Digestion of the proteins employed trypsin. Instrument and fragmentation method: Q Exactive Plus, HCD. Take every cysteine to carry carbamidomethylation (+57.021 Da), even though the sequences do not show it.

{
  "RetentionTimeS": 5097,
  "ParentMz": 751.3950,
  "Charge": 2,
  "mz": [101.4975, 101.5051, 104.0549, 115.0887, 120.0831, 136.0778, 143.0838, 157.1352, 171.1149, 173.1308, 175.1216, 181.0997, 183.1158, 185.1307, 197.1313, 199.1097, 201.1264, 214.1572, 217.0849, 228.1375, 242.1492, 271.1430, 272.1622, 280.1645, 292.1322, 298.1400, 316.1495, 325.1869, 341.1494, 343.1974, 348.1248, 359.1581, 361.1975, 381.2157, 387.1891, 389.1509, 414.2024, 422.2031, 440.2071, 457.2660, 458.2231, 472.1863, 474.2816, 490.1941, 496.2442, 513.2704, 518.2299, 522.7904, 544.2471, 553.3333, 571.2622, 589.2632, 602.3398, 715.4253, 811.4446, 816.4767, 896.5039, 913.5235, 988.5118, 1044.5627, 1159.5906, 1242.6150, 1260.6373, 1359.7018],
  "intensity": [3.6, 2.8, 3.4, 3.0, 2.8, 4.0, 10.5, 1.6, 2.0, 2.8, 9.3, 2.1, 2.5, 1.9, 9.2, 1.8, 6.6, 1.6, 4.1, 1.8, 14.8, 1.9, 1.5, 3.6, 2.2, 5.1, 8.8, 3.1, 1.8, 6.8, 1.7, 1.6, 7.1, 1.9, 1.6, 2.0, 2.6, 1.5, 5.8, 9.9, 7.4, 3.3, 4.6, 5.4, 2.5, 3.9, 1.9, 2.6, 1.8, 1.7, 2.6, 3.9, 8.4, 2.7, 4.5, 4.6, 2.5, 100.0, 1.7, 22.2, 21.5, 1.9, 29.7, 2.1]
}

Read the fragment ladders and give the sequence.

The 2+ precursor at m/z 751.3950 corresponds to a neutral mass of 1500.775 Da.

The y ions, taken from the C-terminus, build up from water plus a proton (19.018):
y2 361.1975: +342.1797 = maybe R + W; order not shown
y3 474.2816: +113.0841 = L/I
y4 602.3398: +128.0582 = Q
y5 715.4253: +113.0855 = L/I
y6 816.4767: +101.0514 = T
y7 913.5235: +97.0468 = P
y8 1044.5627: +131.0392 = M
y9 1159.5906: +115.0279 = D
y10 1260.6373: +101.0467 = T
y11 1359.7018: +99.0645 = V
The gap from the last y ion to the whole peptide (MH+) is 142.08, which corresponds to maybe A + A

In the b series, reading runs from the N-terminus and begins at a proton (1.007):
b2 143.0838: +142.0765 = maybe A + A
b3 242.1492: +99.0654 = V
b4 343.1974: +101.0482 = T
b5 458.2231: +115.0257 = D
b6 589.2632: +131.0401 = M

From these steps alone: (142.0765 Da)VTDMPTLQL(342.1797 Da). Each L may be isoleucine.

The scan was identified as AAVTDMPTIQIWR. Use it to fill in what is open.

142.0765 Da is AA, whose residues add up to 142.074.
342.1797 Da is WR, whose residues add up to 342.180.
Peptide mass: 1500.776 Da (calculated).

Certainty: 0.99
Marked peaks: 104.0549 is immonium M, 115.0887 is a2, 143.0838 is b2, 214.1572 is a3, 242.1492 is b3, 272.1622 is internal AVT, 298.1400 is internal VTD-H2O, 316.1495 is internal VTD, 325.1869 is b4-H2O, 343.1974 is b4, 348.1248 is internal TDM, 361.1975 is y2, 387.1891 is internal AVTD, 457.2660 is y7^2, 458.2231 is b5, 474.2816 is y3, 522.7904 is y8^2, 553.3333 is internal PTIQI, 589.2632 is b6, 602.3398 is y4, 715.4253 is y5, 816.4767 is y6, 896.5039 is y7-NH3, 913.5235 is y7, 1044.5627 is y8, 1159.5906 is y9, 1260.6373 is y10, 1359.7018 is y11